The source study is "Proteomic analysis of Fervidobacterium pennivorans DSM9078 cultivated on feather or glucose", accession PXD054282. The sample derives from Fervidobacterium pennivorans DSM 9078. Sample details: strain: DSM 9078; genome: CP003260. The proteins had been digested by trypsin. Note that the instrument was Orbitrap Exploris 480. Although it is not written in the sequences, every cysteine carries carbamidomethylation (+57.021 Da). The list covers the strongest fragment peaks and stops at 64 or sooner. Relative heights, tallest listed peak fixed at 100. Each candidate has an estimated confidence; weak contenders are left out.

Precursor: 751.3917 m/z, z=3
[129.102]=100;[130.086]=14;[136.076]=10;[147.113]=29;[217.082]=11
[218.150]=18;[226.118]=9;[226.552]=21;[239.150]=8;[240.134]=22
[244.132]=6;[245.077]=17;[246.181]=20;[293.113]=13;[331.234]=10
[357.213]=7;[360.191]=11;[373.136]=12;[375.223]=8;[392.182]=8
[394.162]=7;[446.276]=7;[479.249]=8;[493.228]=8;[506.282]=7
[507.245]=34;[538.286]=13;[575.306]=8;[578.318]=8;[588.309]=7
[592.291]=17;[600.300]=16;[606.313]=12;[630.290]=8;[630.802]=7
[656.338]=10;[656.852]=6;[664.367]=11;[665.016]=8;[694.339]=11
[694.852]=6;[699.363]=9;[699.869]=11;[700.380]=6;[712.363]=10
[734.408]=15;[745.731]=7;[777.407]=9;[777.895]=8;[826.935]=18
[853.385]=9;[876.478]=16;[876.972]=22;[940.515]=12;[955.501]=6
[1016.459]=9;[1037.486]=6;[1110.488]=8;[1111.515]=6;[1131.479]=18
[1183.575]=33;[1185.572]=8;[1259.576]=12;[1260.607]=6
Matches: {"DEQKVVIEKPMKDHEDALK": "very high, 99%"}
Modifications: none | Calculated mass: 2251.1518 Da | Mass error: +0.6 ppm | Share of listed intensity explained: 43% | Backbone bonds with an ion: 12 of 18 | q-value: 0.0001 | Precursor neutral mass: 2251.153 Da
Annotated peaks:
mz,ion
129.10,y1-H2O
130.09,y1-NH3
147.11,y1
217.08,a2
245.08,b2
331.23,y3
373.14,b3
575.31,y5
592.29,y10^2
600.30,b5
656.34,y11^2
699.36,b6
712.36,y6
777.41,y13^2
826.94,y14^2
876.48,y15^2
940.52,y16^2
955.50,y8
1183.58,y10